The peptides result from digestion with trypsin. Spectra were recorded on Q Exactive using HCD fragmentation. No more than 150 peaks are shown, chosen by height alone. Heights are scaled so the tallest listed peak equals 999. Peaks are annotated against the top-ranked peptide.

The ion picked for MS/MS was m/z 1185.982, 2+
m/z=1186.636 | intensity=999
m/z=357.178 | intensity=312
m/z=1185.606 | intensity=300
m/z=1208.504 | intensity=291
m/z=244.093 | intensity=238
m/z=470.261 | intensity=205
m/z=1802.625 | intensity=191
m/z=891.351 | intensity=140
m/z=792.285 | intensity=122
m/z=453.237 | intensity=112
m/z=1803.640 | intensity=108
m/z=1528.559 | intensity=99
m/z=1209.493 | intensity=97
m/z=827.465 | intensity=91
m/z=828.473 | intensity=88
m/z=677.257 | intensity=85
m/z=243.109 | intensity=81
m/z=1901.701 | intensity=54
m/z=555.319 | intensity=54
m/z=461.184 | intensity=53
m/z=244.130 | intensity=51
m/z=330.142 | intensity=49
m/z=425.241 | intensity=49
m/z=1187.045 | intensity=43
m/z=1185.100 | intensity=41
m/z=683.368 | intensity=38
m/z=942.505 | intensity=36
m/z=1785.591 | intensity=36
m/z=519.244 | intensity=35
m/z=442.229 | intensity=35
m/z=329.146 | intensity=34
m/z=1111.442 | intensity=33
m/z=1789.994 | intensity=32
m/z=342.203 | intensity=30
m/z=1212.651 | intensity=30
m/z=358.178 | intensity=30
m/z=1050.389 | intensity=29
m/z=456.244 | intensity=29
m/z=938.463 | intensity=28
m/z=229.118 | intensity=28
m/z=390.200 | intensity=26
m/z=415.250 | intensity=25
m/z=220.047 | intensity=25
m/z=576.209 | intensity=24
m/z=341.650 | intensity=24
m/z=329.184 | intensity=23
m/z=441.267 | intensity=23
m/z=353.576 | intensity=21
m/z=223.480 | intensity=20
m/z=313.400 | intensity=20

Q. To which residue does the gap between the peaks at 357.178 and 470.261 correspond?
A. Between the peaks lies a gap of 113.083, matching leucine or isoleucine (L/I), for which the residue mass is 113.084.

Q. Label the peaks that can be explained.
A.
- 229.118: internal DI
- 243.109: y2
- 244.093: b2
- 329.184: a3
- 330.142: y3
- 342.203: internal DIL
- 357.178: b3
- 358.178: b3 M+1
- 453.237: b4-NH3
- 461.184: y4
- 470.261: b4
- 576.209: y5
- 677.257: y6
- 683.368: b6
- 792.285: y7
- 891.351: y8
- 1111.442: y10
- 1208.504: y11
- 1528.559: y13
- 1785.591: y15-NH3
- 1802.625: y15
- 1803.640: y15 M+1
- 1901.701: y16

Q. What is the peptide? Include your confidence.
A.
1) QDILVNC(cam)C(cam)C(cam)PGYVDTDMSSH, probability 0.99

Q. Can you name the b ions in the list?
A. b2, b3, b4 and b6.

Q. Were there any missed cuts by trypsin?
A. No site was missed.

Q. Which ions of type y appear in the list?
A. y2, y3, y4, y5, y6, y7, y8, y10, y11, y13, y15 and y16.

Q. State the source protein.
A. carbonyl reductase (NADPH) (NEMVEDRAFT_v1g238099, A7RGK5), residues 218 to 237.